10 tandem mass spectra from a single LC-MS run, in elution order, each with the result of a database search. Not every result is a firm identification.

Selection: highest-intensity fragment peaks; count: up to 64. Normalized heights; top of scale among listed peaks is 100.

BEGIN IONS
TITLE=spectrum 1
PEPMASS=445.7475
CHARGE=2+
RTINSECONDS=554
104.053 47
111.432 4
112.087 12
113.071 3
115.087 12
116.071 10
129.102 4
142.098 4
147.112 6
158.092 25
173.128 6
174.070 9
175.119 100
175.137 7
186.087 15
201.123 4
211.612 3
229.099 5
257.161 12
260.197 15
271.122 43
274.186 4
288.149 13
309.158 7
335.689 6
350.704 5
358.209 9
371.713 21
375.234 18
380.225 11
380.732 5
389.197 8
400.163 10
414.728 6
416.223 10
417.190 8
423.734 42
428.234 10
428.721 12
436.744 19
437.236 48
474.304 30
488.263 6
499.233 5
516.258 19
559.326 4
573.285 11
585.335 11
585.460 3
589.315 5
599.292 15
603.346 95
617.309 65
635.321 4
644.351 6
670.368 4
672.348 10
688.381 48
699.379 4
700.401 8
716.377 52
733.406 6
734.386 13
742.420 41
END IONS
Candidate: MREVTVR
Match confidence: very high
Other contenders: none
Molecular formula: C36H67N13O11S
Precursor error: +0.1 ppm
Share of listed intensity explained: 75%
Assigned peaks:
y1	175.119
y2	274.186
y3	375.234
y4	474.304
y5	603.346
y6^2+	380.225
b2	288.149
b3	417.190
b4	516.258
b5	617.309
b5^2+	309.158
b6	716.377
y1-NH3	158.092
y2-NH3	257.161
y3-NH3	358.209
y5-H2O	585.335
y6-NH3	742.420
y6-NH3^2+	371.713
b2-NH3	271.122
b3-NH3	400.163
b4-NH3	499.233
b5-H2O	599.292
a3	389.197
a4	488.263
a5	589.315
a6	688.381
p-H2O^2+	436.744
p-NH3^2+	437.236
int VT-CO	173.128
int VT	201.123
imm M	104.053
imm R-NH3	112.087

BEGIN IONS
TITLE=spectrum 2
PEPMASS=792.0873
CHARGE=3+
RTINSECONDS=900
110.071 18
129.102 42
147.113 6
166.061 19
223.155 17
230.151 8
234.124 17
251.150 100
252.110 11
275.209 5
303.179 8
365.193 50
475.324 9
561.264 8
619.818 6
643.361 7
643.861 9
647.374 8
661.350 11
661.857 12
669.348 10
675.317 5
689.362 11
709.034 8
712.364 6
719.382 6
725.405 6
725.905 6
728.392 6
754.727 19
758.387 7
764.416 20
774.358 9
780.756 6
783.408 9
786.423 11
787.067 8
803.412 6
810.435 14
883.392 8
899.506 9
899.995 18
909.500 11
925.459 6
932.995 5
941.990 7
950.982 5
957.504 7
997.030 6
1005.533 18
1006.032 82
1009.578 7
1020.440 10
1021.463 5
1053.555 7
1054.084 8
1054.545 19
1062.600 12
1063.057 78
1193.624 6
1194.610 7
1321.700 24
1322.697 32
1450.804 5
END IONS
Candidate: LHNPDYGKKPSEVVYGDVTKK
Match confidence: very high
Other contenders: none
Molecular formula: C107H168N28O33
Precursor error: +3.0 ppm
Share of listed intensity explained: 45%
Assigned peaks:
y1	147.113
y2	275.209
y4	475.324
y6	647.374
y7	810.435
y8	909.500
y12	1321.700
y12^2+	661.350
y13^2+	725.405
y18^2+	1005.533
b2	251.150
b3	365.193
b8	925.459
b9	1053.555
y1-H2O	129.102
y18-NH3^2+	997.030
a2	223.155
int PDYGK	561.264
int PDYGKK	689.362
imm H	110.071
y12^2+ 13C	661.857
y13^2+ 13C	725.905
y12 13C	1322.697

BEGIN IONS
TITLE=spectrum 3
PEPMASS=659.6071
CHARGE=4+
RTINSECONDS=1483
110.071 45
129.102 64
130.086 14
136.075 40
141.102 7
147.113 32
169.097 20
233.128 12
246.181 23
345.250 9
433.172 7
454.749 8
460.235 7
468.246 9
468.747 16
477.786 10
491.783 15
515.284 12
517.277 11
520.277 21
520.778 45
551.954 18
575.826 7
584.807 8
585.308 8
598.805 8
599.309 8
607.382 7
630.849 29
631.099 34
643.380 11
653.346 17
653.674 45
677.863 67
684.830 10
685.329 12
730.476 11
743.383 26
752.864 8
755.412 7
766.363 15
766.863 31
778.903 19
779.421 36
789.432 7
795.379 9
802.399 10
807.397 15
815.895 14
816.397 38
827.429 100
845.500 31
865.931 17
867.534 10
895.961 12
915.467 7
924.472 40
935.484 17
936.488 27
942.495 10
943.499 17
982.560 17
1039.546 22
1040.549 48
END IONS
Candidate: DHRPLLLHPAMPASIEINNRGQR
Match confidence: low
Other contenders: none
Assigned peaks:
y12^2+	677.863
y13^2+	743.383
y14^2+	778.903
y15^2+	827.429
y15^3+	551.954
y16^2+	895.961
y22^4+	630.849
b7	845.500
b8	982.560
b8^2+	491.783
b10^2+	575.826
y10-H2O^2+	584.807
y10-NH3^2+	585.308
y17-H2O^2+	943.499
imm H	110.071
y22^4+ 13C	631.099
Looks chimeric with: KGSLEKYEPYGDYVVVK (3+, m/z 658.68): y1 147.113, y2 246.181, y3 345.250, b5 515.284, y5 607.382, b6 643.380, b8 935.484, y8 942.495, y9 1039.546

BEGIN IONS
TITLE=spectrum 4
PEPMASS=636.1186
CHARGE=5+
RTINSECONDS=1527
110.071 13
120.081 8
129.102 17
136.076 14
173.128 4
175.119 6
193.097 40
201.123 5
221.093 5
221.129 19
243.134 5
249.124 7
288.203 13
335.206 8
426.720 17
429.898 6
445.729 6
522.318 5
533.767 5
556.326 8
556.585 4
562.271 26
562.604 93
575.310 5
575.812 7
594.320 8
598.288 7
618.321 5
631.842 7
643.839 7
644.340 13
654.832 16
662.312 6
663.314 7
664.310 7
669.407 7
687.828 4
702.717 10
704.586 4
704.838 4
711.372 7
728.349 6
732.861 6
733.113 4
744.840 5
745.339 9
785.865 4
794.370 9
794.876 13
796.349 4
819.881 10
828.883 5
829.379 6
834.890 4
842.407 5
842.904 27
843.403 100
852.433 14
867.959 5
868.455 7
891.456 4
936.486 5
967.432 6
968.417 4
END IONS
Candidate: AKFVPKGGPDGGDGGDGGSVILEVDPHTNDLR
Match confidence: high
Other contenders: none
Molecular formula: C136H214N40O48
Precursor error: +1.0 ppm
Share of listed intensity explained: 19%
Assigned peaks:
y1	175.119
y2	288.203
y5	618.321
y7	852.433
y7^2+	426.720
y9^2+	533.767
y10^2+	598.288
y11^2+	654.832
y12^2+	711.372
b16^2+	728.349
b19^2+	828.883
b19-H2O^2+	819.881
imm H	110.071
imm F	120.081
b19^2+ 13C	829.379

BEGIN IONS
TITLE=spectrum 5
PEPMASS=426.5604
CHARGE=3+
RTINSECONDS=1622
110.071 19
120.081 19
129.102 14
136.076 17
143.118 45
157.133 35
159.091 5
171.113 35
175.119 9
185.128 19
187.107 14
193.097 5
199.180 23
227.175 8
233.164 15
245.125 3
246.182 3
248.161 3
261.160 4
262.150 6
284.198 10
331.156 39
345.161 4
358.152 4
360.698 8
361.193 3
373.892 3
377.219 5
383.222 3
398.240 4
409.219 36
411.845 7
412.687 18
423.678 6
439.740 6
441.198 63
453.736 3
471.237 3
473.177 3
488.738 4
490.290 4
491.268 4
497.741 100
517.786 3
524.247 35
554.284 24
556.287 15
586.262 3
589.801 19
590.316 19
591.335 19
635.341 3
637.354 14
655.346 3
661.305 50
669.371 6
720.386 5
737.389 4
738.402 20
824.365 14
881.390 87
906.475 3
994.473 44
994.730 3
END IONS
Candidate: VAILGYHDFSR
Match confidence: very high
Other contenders: none
Molecular formula: C59H88N16O16
Precursor error: +2.3 ppm
Share of listed intensity explained: 76%
Assigned peaks:
y1	175.119
y2	262.150
y3	409.219
y4	524.247
y5	661.305
y5^2+	331.156
y6	824.365
y6^2+	412.687
y7	881.390
y7^2+	441.198
y8	994.473
y8^2+	497.741
y9^2+	554.284
y10^2+	589.801
b2	171.113
b3	284.198
y2-NH3	245.125
y8-H2O^2+	488.738
a2	143.118
int AI-CO	157.133
int AI	185.128
int IL-CO	199.180
int IL	227.175
int GYH	358.152
int LGYH	471.237
int GYHD	473.177
imm H	110.071
imm F	120.081
imm Y	136.076

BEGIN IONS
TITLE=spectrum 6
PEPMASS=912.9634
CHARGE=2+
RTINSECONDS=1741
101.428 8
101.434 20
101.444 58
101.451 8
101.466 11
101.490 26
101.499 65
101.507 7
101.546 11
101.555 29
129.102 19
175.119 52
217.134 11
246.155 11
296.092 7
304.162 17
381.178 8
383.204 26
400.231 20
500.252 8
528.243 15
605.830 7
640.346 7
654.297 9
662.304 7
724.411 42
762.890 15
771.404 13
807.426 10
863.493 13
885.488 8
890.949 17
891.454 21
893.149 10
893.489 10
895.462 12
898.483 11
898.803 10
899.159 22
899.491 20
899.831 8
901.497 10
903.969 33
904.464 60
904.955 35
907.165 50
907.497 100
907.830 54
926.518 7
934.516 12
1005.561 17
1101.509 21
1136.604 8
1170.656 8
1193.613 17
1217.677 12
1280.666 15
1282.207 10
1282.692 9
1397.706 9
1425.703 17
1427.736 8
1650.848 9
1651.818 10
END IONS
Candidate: [Gln->pyro-Glu]-QTAPFSGMAARPNLPQR
Match confidence: high
Other contenders: none
Molecular formula: C79H125N25O23S
Precursor error: +1.2 ppm
Share of listed intensity explained: 36%
Assigned peaks:
y1	175.119
y3	400.231
y6	724.411
y11^2+	605.830
y14^2+	771.404
b4	381.178
b5	528.243
b11	1101.509
b14	1425.703
y3-NH3	383.204
y7-NH3	863.493
y8-NH3	934.516
y9-NH3	1005.561
y10-NH3	1136.604
y11-NH3	1193.613
y12-NH3	1280.666
y12-H2O^2+	640.346
y13-NH3	1427.736
y14-NH3^2+	762.890
b7-H2O	654.297
a5	500.252
a14	1397.706
p-H2O^2+	903.969
p-NH3^2+	904.464

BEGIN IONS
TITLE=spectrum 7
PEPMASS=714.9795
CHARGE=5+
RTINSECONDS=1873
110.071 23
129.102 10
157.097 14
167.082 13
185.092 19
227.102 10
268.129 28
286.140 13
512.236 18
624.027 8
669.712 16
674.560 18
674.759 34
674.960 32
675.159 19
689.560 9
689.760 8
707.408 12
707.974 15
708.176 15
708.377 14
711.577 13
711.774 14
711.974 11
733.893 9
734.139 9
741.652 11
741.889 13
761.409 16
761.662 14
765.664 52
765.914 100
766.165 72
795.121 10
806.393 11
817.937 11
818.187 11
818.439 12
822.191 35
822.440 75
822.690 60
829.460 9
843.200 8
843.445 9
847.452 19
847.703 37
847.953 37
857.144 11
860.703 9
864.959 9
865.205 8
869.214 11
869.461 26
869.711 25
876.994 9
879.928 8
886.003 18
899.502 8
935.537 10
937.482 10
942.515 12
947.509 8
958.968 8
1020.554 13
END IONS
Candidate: PSTPEPHEQWYVLHVLSGQENSVRDRIIRK
Match confidence: high
Other contenders: none
Molecular formula: C158H248N48O47
Precursor error: +3.3 ppm
Share of listed intensity explained: 24%
Assigned peaks:
y14^2+	829.460
y15^2+	886.003
y16^2+	935.537
y16^3+	624.027
y17^3+	669.712
y18^3+	707.408
y22^3+	899.502
y23^3+	942.515
y25^3+	1020.554
b2	185.092
b3	286.140
b5	512.236
y1-H2O	129.102
y15-H2O^2+	876.994
b2-H2O	167.082
b3-H2O	268.129
a2	157.097
p-NH3^5+	711.577
imm H	110.071
p-NH3^5+ 13C	711.774
p-NH3^5+ 13C2	711.974

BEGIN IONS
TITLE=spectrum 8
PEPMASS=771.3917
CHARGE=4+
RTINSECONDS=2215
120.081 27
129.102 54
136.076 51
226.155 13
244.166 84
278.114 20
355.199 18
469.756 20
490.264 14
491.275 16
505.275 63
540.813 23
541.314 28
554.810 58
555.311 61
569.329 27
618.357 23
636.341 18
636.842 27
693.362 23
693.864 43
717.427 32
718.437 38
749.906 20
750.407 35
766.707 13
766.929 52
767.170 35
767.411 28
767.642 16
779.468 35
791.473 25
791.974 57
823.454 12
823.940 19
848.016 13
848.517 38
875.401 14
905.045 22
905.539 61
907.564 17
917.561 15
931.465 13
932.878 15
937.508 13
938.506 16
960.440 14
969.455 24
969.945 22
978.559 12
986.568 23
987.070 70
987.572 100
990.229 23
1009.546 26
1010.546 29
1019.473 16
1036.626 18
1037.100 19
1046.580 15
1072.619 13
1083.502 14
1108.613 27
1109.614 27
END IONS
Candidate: RPGFTGNMMPGRNAFDTSVETVVKDSLR
Match confidence: high
Other contenders: none
Molecular formula: C131H212N40O42S2
Precursor error: +8.2 ppm
Share of listed intensity explained: 10%
Assigned peaks:
y4	490.264
y5	618.357
y6	717.427
y9	1046.580
b16^2+	875.401
b18^2+	969.455
b20^2+	1083.502
b18-H2O^2+	960.440
imm F	120.081
Looks chimeric with: LGDKRPAAEAVYNLFINATKKPLPVEPK (4+, m/z 770.69): y2 244.166, y5 569.329, y7 779.468, y8 907.564, b9 938.506, b10 1009.546, b11 1108.613

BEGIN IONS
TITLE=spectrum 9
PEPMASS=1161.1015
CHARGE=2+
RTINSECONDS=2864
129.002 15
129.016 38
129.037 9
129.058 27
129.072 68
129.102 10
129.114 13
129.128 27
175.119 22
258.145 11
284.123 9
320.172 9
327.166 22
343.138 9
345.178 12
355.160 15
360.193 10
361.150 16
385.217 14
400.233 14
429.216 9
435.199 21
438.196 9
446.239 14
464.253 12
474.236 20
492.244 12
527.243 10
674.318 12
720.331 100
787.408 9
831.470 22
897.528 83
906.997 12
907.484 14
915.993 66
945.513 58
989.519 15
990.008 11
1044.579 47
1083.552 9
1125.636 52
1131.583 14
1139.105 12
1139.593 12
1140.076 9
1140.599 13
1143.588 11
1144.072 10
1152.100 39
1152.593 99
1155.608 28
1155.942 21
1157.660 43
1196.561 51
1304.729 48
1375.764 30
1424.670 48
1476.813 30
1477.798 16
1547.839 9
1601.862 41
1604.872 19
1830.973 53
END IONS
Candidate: YRDLGDFITDLDKAIANPAGR
Match confidence: high
Other contenders: none
Molecular formula: C102H161N29O33
Precursor error: +3.1 ppm
Share of listed intensity explained: 37%
Assigned peaks:
y1	175.119
y4	400.233
y9	897.528
y11	1125.636
y15	1601.862
b2	320.172
b3	435.199
b6	720.331
b10	1196.561
b12	1424.670
p-H2O^2+	1152.100
p-NH3^2+	1152.593
int RDL	385.217
imm R	129.114
Looks chimeric with: SGISFPEGATAFLVNGNSSLVVR (2+, m/z 1161.61): b3 258.145, b4 345.178, b5 492.244, y8 831.470, y9 945.513, y10 1044.579, y11 1157.660, y12 1304.729, y13 1375.764, y14 1476.813, y16 1604.872, y18 1830.973

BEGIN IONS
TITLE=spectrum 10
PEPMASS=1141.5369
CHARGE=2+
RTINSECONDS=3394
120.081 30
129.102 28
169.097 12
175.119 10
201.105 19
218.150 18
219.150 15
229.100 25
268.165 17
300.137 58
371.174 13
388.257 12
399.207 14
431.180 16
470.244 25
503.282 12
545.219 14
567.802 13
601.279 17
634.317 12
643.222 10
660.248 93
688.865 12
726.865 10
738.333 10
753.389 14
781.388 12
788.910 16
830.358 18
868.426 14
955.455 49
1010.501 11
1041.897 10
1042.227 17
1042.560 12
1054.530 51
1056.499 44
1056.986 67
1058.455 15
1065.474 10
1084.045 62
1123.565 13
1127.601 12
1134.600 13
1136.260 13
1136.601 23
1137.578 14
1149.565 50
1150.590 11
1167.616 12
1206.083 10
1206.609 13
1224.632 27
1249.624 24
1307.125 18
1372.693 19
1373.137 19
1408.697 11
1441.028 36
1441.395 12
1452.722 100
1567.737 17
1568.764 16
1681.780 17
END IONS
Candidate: VAPMAMNDPMGIVSSFMDAVAK
Match confidence: very high
Other contenders: none
Molecular formula: C98H160N24O30S4
Precursor error: -1.0 ppm
Share of listed intensity explained: 55%
Assigned peaks:
y2	218.150
y4	388.257
y5	503.282
y6	634.317
y7	781.388
y8	868.426
y9	955.455
y10	1054.530
y11	1167.616
y12	1224.632
y14	1452.722
y14^2+	726.865
y15	1567.737
y16	1681.780
y20^2+	1056.499
b3	268.165
b4	399.207
b5	470.244
b6	601.279
b8	830.358
b10	1058.455
y1-H2O	129.102
y11-NH3	1150.590
y12-H2O	1206.609
int APM	300.137
int APMA	371.174
int PMAM	431.180
int PMAMN	545.219
int PMAMND	660.248
imm F	120.081

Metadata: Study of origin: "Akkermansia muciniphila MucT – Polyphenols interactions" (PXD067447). The sample is from Akkermansia muciniphila ATCC BAA-835. Sample details: strain: MucT (ATCC BAA-835); material: cells; medium: basal medium; treatment: vehicle control; time: 12 h. Cleaved with trypsin. Measured on Orbitrap Exploris 480 (HCD).